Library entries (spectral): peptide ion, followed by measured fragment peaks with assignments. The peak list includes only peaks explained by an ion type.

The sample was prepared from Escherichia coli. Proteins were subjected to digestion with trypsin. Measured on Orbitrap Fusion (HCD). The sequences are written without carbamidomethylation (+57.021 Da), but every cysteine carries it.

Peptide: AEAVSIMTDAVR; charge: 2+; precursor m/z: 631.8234
173.092	275 a2
175.119	340 y1
201.087	720 b2
272.124	999 b3
345.224	228 y3
692.339	457 y6
805.423	233 y7
892.454	928 y8
Estimated confidence: 0.99

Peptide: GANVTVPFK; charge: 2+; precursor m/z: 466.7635
101.071	372 a2
120.081	855 F immonium
129.066	303 b2
129.102	296 y1-H2O
130.086	193 y1-NH3
147.113	477 y1
243.109	323 b3
391.234	999 y3
490.304	171 y4
591.350	373 y5
690.418	138 y6
Estimated confidence: 0.99